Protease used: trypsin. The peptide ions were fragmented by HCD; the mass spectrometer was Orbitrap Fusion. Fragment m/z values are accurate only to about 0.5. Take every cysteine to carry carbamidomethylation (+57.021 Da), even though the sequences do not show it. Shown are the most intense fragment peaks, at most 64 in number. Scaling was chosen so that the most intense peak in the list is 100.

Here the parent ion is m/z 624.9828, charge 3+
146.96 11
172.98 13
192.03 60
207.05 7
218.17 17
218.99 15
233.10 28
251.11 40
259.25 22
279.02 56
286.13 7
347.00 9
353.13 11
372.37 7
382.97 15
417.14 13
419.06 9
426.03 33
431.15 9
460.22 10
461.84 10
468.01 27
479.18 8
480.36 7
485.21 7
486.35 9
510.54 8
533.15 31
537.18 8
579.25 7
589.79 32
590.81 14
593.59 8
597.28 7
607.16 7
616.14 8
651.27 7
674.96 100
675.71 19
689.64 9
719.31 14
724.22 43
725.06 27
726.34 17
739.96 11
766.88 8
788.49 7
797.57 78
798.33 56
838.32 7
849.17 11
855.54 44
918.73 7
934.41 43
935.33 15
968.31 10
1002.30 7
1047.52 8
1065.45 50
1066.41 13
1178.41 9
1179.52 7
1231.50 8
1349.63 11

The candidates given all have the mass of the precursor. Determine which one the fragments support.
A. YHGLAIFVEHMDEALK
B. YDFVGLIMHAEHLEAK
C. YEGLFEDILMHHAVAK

Candidate B.

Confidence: 99%
Interpreted peaks: 146.96 y1 | 218.17 y2 | 251.11 a2 | 279.02 b2 | 347.00 y3 | 426.03 b3 | 431.15 y11+++ | 460.22 y4 | 468.01 y8++ | 533.15 y9++ | 579.25 y5-H2O | 589.79 y10++ | 597.28 y5 | 674.96 y12++ | 724.22 y13++ | 726.34 y6 | 797.57 y14++ or y7 | 855.54 y15++ | 934.41 y8 | 935.33 y8 M+1 | 1047.52 y9-H2O | 1065.45 y9 | 1066.41 y9 M+1 | 1178.41 y10 | 1179.52 y10 M+1